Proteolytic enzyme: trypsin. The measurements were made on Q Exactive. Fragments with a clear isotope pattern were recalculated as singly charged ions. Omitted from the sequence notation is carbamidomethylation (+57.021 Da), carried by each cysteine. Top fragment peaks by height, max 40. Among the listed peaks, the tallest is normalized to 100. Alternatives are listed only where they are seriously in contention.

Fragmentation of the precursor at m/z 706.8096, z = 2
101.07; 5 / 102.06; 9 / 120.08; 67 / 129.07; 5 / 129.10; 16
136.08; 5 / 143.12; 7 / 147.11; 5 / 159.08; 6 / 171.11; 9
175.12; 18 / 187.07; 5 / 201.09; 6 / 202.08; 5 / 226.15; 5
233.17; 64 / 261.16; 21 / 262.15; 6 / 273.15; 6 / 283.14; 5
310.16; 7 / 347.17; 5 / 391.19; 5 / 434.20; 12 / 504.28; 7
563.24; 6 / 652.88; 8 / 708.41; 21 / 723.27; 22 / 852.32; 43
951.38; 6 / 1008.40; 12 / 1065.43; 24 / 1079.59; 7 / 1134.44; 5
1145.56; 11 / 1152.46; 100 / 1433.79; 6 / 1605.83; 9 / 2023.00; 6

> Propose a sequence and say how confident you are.
FLSGGVECESGDR [99%]

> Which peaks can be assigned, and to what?
imm E (102.06), imm F (120.08), y1+ (175.12), int SGG (202.08), a2+ (233.17), b2+ (261.16), y3+ (347.17), y4+ (434.20), y5+ (563.24), y6+ (723.27), y7+ (852.32), y8+ (951.38), y9+ (1008.40), y10+ (1065.43), y11-H2O+ (1134.44), y11+ (1152.46)